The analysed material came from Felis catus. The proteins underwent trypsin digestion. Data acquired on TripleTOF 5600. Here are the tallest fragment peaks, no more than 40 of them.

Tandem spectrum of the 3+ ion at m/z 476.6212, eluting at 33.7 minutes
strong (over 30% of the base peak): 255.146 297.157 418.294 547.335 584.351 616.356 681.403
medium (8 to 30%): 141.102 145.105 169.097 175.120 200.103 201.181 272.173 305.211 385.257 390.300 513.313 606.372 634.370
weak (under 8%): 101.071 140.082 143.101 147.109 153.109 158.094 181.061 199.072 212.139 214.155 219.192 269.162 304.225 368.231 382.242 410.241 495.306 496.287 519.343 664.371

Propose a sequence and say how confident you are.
{"[+304.2054]-LESLPAQLPR": "firm, 99%"}

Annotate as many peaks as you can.
immonium Q 101.071 | internal-PA-CO 141.102 | y(1)-NH3 158.094 | internal-PA 169.097 | y(1) 175.120 | internal-AQ 200.103 | y(2)-NH3 255.146 | y(2) 272.173 | internal-PAQ 297.157 | whole tag 305.211 | y(3)-NH3 368.231 | y(3) 385.257 | a(1) 390.300 | internal-LPAQ 410.241 | b(1) 418.294 | y(4)-H2O 495.306 | y(4)-NH3 496.287 | y(4) 513.313 | a(2) 519.343 | b(2) 547.335 | y(5) 584.351 | a(3) 606.372 | b(3)-H2O 616.356 | b(3) 634.370 | y(6)-NH3 664.371 | y(6) 681.403

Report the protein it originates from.
LRRNT domain-containing protein (OMG, A0ABI7Z744), residues 93 to 102.